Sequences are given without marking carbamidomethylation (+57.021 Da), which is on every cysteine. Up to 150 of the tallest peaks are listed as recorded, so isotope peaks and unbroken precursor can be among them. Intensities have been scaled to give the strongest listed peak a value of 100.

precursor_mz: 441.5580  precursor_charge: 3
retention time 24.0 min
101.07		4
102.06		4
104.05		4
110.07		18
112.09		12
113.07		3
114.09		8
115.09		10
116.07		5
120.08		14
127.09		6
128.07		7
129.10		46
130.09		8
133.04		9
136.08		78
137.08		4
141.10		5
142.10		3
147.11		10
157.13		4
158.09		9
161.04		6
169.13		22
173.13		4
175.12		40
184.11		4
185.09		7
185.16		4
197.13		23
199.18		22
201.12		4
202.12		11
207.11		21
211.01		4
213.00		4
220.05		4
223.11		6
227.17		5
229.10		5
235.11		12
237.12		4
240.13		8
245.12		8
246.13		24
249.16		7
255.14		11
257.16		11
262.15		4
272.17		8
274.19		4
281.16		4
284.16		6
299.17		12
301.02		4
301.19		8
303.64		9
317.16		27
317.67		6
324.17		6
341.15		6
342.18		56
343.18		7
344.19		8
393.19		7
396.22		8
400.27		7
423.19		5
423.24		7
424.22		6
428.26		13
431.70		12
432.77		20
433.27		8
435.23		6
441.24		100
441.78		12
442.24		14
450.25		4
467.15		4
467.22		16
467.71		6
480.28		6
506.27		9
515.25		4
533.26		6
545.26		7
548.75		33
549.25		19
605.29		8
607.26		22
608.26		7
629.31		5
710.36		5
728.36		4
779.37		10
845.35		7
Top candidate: LLYANDAACRR, very strong, 99%
Theoretical neutral mass: 1321.6561 Da; Precursor mass error: -3.0 ppm; Cleavages seen: 7 of 10; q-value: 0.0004; From protein: histidine kinase (NITMOv2_0513, A0A0K2G7X2); Taxon: Nitrospira moscoviensis
Labelled peaks: 112.09 (imm(R-NH3)), 133.04 (imm(C(cam))), 136.08 (imm(Y)), 137.08 (imm(Y) 13C), 158.09 (y1-NH3), 175.12 (y1), 199.18 (a2), 227.17 (b2), 246.13 (y3²⁺), 317.16 (y5²⁺), 317.67 (y5²⁺ 13C), 423.19 (y7-NH3²⁺), 431.70 (y7²⁺), 467.22 (y8²⁺), 467.71 (y8²⁺ 13C), 545.26 (y4-NH3), 548.75 (y9²⁺), 605.29 (y10²⁺)

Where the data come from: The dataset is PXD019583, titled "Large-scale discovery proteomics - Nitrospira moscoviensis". The biological material was derived from Nitrospira moscoviensis. Sample conditions: run type: fraction series; strain: M-1; genome: NZ_CP011801.1; material: cells; medium: NOB mineral salts medium with nitrite; setting: membrane bioreactor, steady state; extract: soluble protein fraction, high pH reversed-phase fractionated; fraction: high pH fraction 3. Enzyme used for proteolysis: trypsin. Instrument used: Q Exactive.